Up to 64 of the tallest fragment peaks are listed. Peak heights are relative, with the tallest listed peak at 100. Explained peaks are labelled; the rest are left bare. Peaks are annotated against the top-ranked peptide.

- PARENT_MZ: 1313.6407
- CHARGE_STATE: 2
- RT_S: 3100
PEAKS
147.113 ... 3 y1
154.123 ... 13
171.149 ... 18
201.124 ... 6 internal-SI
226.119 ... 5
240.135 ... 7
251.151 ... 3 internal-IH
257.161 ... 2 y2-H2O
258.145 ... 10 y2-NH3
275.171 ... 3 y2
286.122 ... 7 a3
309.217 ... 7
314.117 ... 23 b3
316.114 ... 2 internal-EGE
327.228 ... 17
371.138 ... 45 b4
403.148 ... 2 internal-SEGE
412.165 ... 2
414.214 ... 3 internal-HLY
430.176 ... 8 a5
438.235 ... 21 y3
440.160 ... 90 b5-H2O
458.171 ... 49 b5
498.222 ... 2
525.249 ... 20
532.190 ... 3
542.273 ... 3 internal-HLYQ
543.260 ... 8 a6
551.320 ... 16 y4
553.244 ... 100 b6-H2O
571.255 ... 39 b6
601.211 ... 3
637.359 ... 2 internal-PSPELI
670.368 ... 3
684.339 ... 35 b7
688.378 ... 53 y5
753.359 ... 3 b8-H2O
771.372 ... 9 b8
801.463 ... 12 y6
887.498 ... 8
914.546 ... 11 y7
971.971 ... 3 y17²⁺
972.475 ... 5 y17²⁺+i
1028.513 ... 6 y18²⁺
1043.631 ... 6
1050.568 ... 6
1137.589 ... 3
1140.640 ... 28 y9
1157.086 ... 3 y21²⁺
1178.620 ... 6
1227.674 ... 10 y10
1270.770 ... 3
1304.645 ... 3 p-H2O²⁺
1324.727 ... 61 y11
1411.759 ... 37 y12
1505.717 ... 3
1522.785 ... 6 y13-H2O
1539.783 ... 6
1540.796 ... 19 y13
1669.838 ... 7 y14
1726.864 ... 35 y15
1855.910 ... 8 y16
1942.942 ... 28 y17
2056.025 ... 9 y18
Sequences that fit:
#1 C(pyrocam)AVGSILSEGEESPSPELIHLYQK (fair)
Measured neutral mass: 2625.267 Da

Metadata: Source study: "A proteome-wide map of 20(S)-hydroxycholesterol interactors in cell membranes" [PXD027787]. The sample derives from Mus musculus. Sample details: strain: NIH3T3; material: cell lysate; extract: biotinylated 20(S)-hydroxycholesterol probe pulldown. The proteins underwent trypsin digestion. Frag. method: HCD.